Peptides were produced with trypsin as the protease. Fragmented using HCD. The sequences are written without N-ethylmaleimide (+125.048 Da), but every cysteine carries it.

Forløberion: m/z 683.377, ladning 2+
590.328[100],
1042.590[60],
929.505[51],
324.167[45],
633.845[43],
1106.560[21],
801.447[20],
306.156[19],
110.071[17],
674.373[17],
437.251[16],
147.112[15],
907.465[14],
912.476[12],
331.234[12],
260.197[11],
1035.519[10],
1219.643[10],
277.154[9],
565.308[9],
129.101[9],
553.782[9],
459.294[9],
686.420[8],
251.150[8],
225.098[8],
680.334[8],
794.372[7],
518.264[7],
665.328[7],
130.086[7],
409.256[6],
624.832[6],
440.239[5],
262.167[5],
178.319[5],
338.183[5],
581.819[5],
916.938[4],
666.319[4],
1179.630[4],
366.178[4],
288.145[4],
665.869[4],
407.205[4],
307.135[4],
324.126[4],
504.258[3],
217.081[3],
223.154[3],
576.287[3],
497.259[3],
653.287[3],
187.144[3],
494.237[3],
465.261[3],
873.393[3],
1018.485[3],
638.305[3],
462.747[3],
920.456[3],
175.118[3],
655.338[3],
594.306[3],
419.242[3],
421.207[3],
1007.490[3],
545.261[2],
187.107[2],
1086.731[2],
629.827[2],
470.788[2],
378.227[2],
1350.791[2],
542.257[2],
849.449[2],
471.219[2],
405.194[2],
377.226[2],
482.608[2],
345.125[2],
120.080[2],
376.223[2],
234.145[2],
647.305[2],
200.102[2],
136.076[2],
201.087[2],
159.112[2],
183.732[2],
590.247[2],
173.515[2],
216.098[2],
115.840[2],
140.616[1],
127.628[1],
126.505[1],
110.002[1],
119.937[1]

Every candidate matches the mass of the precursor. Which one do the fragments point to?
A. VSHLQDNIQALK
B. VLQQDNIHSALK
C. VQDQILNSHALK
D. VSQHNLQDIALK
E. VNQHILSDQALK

A fits best. Ion matches (b and y): 23 for A, 9 for B, 10 for C, 12 for D and 11 for E.

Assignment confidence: secure
Matched peaks: 110.071 = imm(H), 129.101 = y1-H2O, 130.086 = y1-NH3, 147.112 = y1, 159.112 = a2, 187.107 = b2, 200.102 = int QA, 223.154 = int HL-CO, 225.098 = int SH, 251.150 = int HL, 260.197 = y2, 306.156 = b3-H2O, 324.167 = b3, 331.234 = y3, 338.183 = int SHL, 409.256 = a4, 419.242 = b4-H2O, 437.251 = b4, 459.294 = y4, 465.261 = y8++, 471.219 = int LQDN, 494.237 = int HLQD, 518.264 = b9++, 553.782 = b10++, 565.308 = b5, 581.819 = y10-NH3++, 590.328 = y10++, 624.832 = y11-H2O++, 633.845 = y11++, 674.373 = prec-H2O++, 680.334 = b6, 686.420 = y6, 794.372 = b7, 801.447 = y7, 907.465 = b8, 912.476 = y8-NH3, 929.505 = y8, 1018.485 = b9-NH3, 1035.519 = b9, 1042.590 = y9, 1106.560 = b10, 1219.643 = b11